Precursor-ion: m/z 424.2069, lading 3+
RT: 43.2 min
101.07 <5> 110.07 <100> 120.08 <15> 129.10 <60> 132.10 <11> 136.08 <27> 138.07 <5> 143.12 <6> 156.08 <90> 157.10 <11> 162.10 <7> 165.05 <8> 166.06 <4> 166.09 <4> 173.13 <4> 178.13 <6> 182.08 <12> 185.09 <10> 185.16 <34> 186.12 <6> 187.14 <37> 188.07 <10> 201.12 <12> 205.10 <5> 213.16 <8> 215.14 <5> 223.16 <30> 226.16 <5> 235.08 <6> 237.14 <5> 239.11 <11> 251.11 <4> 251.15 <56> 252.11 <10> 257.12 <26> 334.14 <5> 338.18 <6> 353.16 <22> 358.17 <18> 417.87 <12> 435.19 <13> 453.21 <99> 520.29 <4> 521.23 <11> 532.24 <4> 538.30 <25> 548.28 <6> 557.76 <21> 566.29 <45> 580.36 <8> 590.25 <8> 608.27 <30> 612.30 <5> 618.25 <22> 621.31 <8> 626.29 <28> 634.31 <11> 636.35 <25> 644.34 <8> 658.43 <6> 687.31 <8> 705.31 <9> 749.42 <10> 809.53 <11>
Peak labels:
156.08,y1 +H
257.12,y2 +T
358.17,y3 +T
608.27,y5 +SY
353.16,y6++ +P
251.15,b2 +HL
338.18,b3 +S
453.21,b4 +D
566.29,b5 +L
138.07,y1-H2O
239.11,y2-H2O
590.25,y5-H2O
687.31,y6-H2O
435.19,b4-H2O
548.28,b5-H2O
223.16,a2
538.30,a5
157.10,internal-PS-CO
173.13,internal-LS-CO
185.09,internal-PS
201.12,internal-LS
110.07,Imm-H
136.08,Imm-Y
Call: HLSDLPSYTTH
Probability correct: 0.99
Modified residues: none
Molecular formula: C56H83N15O19
Mass error: -0.1 ppm
Protein match: 2-oxoglutarate dehydrogenase complex component E1 (OGDH, Q02218)
Location: 425-435
Species: Homo sapiens
Neutral mass: 1269.599 Da

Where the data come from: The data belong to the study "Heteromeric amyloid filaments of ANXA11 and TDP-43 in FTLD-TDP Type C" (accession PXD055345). Biological source: Homo sapiens. Recorded for this sample: material: prefrontal cortex, sarkosyl-insoluble filament extract; clinical group: FTLD-TDP type C; extract: sarkosyl-insoluble, chymotrypsin digest; fraction: 3. Cleaved with chymotrypsin. Instrument: Q Exactive Plus (fragmentation by HCD).